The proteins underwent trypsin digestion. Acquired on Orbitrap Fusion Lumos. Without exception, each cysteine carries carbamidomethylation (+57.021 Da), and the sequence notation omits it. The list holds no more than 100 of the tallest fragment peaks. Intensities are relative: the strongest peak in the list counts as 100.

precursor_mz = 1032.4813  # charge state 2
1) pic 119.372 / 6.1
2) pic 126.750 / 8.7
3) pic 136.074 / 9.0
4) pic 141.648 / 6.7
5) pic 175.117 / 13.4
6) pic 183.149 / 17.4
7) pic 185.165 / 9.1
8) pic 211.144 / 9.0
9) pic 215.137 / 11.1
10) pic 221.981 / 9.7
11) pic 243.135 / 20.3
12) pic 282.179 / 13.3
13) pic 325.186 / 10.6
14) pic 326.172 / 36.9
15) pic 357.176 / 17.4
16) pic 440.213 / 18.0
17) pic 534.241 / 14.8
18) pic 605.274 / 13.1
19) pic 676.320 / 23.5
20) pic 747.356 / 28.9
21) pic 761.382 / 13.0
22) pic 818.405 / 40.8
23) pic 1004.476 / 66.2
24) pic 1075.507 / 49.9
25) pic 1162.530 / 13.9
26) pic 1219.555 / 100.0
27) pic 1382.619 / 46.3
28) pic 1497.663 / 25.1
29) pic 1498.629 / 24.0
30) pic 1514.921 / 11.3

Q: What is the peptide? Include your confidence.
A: LENPLDYGSAWAAAAAQCR
Confidence: 0.99
Other possibilities: none close

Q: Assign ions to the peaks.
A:
175.117 → y1
534.241 → y4
605.274 → y5
676.320 → y6
747.356 → y7
818.405 → y8
1004.476 → y9
1075.507 → y10
1162.530 → y11
1219.555 → y12
1382.619 → y13
1497.663 → y14
243.135 → b2
357.176 → b3
215.137 → a2
183.149 → internal PL-CO
211.144 → internal PL
325.186 → internal NPL
326.172 → internal PLD
440.213 → internal NPLD
136.074 → immonium Y

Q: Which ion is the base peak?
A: The signal at m/z 1219.555 is annotated y12: the last 12 residues (GSAWAAAAAQCR), charge 1+.